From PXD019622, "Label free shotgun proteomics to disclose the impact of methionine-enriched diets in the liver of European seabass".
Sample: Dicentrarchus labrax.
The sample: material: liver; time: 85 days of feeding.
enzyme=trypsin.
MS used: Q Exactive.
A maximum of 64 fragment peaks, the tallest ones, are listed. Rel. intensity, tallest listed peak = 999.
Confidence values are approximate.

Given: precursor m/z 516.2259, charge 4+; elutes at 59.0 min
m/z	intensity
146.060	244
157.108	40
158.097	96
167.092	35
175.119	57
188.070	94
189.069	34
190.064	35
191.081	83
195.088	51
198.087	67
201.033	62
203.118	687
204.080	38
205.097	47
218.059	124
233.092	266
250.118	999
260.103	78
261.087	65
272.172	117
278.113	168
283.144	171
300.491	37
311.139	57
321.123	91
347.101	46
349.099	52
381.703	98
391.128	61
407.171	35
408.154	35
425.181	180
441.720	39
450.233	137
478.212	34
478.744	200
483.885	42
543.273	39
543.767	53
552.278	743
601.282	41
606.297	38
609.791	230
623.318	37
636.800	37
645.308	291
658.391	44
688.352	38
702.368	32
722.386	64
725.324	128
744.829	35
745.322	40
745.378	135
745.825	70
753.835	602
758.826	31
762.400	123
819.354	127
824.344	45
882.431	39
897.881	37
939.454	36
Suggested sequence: NYFMGC(cam)ADFGHGGGYRPR
Confidence: high
Calculated mass: 2060.8734 Da; Precursor error: +0.5 ppm; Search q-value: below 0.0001; Precursor neutral mass: 2060.874 Da
Interpreted peaks:
157.108	y1-H2O
167.092	internal GH-CO
175.119	y1
189.069	internal MG
190.064	internal GC(cam)-CO
195.088	internal GH
205.097	internal FG
218.059	internal GC(cam)
250.118	a2
260.103	b2-H2O
261.087	b2-NH3
272.172	y2
278.113	b2
283.144	internal YF-CO
300.491	y8^3
311.139	internal YF
347.101	internal C(cam)AD
349.099	internal MGC(cam)
381.703	y7^2
407.171	b3-H2O
408.154	b3-NH3
425.181	b3
441.720	y8-NH3^2
450.233	y8^2
478.744	y9^2
483.885	y13^3
543.767	y10-NH3^2
552.278	y10^2
601.282	y11-NH3^2
609.791	y11^2
636.800	y12-NH3^2
645.308	y12^2
688.352	y6-NH3
725.324	y13^2
744.829	y14-H2O^2
745.322	y14-NH3^2
745.378	y7-NH3
745.825	y14-NH3^2+i
753.835	y14^2
762.400	y7
819.354	y15^2
882.431	y8-NH3
939.454	y9-NH3